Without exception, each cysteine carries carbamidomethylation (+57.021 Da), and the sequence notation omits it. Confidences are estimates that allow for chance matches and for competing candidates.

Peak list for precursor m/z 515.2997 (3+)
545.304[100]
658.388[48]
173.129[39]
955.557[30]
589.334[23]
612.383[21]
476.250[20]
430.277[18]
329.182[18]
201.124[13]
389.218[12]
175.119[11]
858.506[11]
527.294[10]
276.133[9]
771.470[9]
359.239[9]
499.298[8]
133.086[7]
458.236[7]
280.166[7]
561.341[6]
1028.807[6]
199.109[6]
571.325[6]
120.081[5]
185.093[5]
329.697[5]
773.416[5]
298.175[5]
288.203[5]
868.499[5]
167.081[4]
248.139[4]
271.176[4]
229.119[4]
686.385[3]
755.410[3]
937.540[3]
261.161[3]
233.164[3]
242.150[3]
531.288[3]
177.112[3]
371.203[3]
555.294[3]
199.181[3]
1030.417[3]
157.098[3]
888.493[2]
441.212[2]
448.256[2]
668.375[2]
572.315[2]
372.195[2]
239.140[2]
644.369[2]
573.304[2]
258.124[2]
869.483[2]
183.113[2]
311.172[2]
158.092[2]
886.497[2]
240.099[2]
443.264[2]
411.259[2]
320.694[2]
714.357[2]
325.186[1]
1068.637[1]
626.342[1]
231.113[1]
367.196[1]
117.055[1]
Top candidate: SLQFLPSIIS[+27.9949]AALR 90%
Modified residues: formylation on S10 | Chemical formula: C71H118N18O20 | Theoretical neutral mass: 1542.8770 Da | Precursor mass error: +0.2 ppm | Backbone bonds with an ion: 12 of 13 | Neutral mass: 1542.877 Da | Residues the ladder does not order: S1-L2
Fragment annotation:
ion	m/z
imm F	120.081
PS-CO internal	157.098
y1-NH3	158.092
PS-H2O internal	167.081
a2	173.129
y1	175.119
b2-H2O	183.113
PS internal	185.093
b2	201.124
IS[+27.9949] internal	229.119
FL-CO internal	233.164
LQ internal	242.150
QF-CO internal	248.139
FL internal	261.161
y2-NH3	271.176
QF internal	276.133
LPS-H2O internal	280.166
y2	288.203
LPS internal	298.175
b3-H2O	311.172
y6-H2O 2+	320.694
b3	329.182
y6 2+	329.697
y3	359.239
LQF internal	389.218
LPSI internal	411.259
y4	430.277
a4	448.256
b4-H2O	458.236
b4	476.250
y5-H2O	527.294
y5	545.304
a5	561.341
b5-H2O	571.325
b5	589.334
y6	658.388
b6-H2O	668.375
b6	686.385
b7-H2O	755.410
y7	771.470
b7	773.416
y8	858.506
b8-H2O	868.499
b8-NH3	869.483
b8	886.497
y9-H2O	937.540
y9	955.557
y10	1068.637

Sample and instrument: The material is from Arabidopsis thaliana. Sample details: strain: Col-0; material: root; treatment: biotin 150 µM, 1 h; extract: streptavidin pull-down of biotinylated proteins. The peptides come from proteins digested with trypsin. Spectrometer: Q Exactive HF. Where isotope peaks gave a fragment's charge, it was converted to its singly charged m/z.